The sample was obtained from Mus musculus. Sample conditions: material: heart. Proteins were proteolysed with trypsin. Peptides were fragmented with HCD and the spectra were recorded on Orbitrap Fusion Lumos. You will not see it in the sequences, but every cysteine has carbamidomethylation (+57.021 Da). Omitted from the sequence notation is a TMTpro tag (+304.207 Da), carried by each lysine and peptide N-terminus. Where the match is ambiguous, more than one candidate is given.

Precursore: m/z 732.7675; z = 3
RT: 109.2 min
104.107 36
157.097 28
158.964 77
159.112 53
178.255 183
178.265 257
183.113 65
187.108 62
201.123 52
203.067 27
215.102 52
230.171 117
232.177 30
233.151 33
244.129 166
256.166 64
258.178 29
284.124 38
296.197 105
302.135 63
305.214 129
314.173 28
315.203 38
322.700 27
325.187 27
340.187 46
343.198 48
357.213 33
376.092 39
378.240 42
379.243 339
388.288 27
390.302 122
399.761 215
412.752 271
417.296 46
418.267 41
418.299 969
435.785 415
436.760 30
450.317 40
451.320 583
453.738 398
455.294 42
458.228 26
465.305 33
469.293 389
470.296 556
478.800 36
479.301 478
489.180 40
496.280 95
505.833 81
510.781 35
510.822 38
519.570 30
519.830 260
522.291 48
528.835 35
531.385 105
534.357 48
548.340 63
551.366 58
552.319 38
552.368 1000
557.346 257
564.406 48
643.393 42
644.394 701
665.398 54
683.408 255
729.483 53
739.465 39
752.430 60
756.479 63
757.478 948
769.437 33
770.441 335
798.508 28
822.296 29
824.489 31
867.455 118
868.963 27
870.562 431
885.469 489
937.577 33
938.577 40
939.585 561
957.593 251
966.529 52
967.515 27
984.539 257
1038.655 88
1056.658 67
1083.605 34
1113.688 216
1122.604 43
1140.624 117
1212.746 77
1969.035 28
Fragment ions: 451.32 y1, 552.37 y2, 683.41 y3, 770.44 y4, 885.47 y5, 984.54 y6, 1083.61 y7, 1140.62 y8, 418.30 b1, 644.39 b3, 757.48 b4, 870.56 b5, 957.59 b6, 1056.66 b7, 1113.69 b8, 1212.75 b9, 534.36 y2-H2O, 665.40 y3-H2O, 752.43 y4-H2O, 867.46 y5-H2O, 966.53 y6-H2O, 967.52 y6-NH3, 739.47 b4-H2O, 939.59 b6-H2O, 1038.66 b7-H2O, 390.30 a1, 729.48 a4, 157.10 int VG, 159.11 int SV-CO, 183.11 int LS-H2O, 187.11 int SV, 201.12 int LS, 203.07 int DS, 215.10 int VD, 244.13 int SVG, 256.17 int VGV, 284.12 int VDS-H2O, 302.14 int VDS, 314.17 int VVD, 340.19 int PEL, 343.20 int SVGV, 357.21 int LSVG, 305.21 intact tag
Matches:
1. IPELLSVGVVDSMTK, probability 0.99
PTMs: only the fixed ones | Calculated mass: 2195.2732 Da | Intensity explained: 60% | Cleavages seen: 13 of 14 | Protein: Leukocyte elastase inhibitor A (Serpinb1a, Q9D154) | Position in protein: 144-158 | Order taken from the database: P2-E3